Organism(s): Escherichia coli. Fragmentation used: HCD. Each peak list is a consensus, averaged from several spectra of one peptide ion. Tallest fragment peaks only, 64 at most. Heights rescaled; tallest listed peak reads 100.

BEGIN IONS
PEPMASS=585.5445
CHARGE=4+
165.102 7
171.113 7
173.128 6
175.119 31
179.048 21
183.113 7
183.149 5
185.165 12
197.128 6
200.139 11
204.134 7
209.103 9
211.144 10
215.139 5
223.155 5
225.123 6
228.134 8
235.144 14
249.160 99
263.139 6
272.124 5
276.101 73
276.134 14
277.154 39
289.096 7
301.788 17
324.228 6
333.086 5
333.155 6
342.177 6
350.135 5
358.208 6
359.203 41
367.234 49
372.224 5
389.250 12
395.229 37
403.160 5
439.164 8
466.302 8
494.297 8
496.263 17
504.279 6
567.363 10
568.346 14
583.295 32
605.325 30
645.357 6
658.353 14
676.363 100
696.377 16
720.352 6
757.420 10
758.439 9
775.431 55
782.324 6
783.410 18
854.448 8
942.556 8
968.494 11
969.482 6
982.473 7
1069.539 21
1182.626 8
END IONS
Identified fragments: 175.119: y_1 +R | 359.203: y_3 +PS | 496.263: y_4 +H | 583.295: y_5 +S | 696.377: y_6 +L | 783.410: y_7 +S | 854.448: y_8 +A | 968.494: y_9 +N | 1069.539: y_10 +T | 1182.626: y_11 +I | 982.473: y_18++ | 277.154: b_2 +YL | 342.177: y_3-NH3 | 358.208: b_3-H2O | 249.160: a_2 | 272.124: int(VGD) | 333.086: int(GDC(cam)) | 969.482: y_9 13C
Hits: {"YLVGDC(cam)QLAHITNASLSHPSR": 0.99}
PTMs: carbamidomethylation on C6 | Formula: C100H159N31O32S | Calculated mass: 2338.1488 Da | Backbone bonds with an ion: 12 of 20 | Protein's organism: Escherichia coli | Order not shown by the fragments: Y1-L2, G4-H10, P19-S20